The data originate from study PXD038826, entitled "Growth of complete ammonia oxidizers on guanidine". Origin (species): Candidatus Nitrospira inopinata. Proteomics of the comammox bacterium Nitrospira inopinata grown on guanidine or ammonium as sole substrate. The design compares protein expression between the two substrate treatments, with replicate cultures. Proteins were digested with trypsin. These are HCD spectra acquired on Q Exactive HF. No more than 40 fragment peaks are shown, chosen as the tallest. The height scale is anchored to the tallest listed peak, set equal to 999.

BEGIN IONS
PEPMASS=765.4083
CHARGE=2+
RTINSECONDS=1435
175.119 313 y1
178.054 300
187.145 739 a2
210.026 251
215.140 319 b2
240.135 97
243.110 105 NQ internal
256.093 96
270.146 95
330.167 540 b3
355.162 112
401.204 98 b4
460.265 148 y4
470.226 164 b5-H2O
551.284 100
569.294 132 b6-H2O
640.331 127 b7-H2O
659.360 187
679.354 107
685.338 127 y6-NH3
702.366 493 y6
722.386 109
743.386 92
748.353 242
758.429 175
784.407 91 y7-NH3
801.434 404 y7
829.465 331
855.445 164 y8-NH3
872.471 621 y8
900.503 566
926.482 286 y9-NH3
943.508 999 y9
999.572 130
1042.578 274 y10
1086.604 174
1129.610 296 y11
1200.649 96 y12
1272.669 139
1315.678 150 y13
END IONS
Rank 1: TLDASVAAVNQGGK[Carbamyl]R
Estimated probability: 85%
Modified residues: carbamylation on K14; Formula: C62H108N22O23; Error: +4.1 ppm; Matched intensity: 67%; Bonds covered: 10 of 14; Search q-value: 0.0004; Species: Candidatus Nitrospira; Order not shown by the fragments: T1-L2, N10-Q11, G12-K14